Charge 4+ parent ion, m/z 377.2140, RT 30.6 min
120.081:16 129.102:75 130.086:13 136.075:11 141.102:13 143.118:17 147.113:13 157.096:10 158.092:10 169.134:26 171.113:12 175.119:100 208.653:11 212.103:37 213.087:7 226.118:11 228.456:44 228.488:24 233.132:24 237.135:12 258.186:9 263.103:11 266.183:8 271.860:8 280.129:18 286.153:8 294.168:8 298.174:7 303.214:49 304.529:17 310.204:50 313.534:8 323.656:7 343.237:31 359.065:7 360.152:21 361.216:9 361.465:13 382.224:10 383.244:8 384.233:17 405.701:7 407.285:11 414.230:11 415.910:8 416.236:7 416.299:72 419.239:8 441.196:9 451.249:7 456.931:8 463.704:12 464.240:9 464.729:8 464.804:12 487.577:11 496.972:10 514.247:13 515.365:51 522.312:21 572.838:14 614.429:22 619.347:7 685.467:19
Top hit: M(ox)LTTDDKAVVLKR [0.99]
Modifications: oxidation on M1; Elemental formula: C64H116N18O21S; Intensity explained: 52%; Backbone bonds with an ion: 11 of 12
Annotated peaks: 143.12 int AV-CO; 158.09 y1-NH3; 171.11 int AV; 175.12 y1; 208.65 y3(2+); 233.13 a2; 258.19 y4(2+); 271.86 y7(3+); 298.17 b3-CH4SO; 303.21 y2; 310.20 y8(3+); 343.24 y6(2+); 361.22 p-CH4SO(4+); 361.47 p-CH4SO(4+) M+1; 382.22 y10(3+); 407.29 y7(2+); 415.91 y11(3+); 416.30 y3; 464.80 y8(2+); 514.25 b5-CH4SO; 515.37 y4; 522.31 y9(2+); 572.84 y10(2+); 614.43 y5; 685.47 y6

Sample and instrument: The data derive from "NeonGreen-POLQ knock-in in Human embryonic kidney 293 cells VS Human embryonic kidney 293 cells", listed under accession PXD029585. Derived from Homo sapiens. Sample conditions: strain: HEK-293T; material: nuclear extract; extract: mNeonGreen-Trap immunoprecipitation. Digestion enzyme: trypsin. MS/MS on Orbitrap Exploris 480, fragmentation by HCD.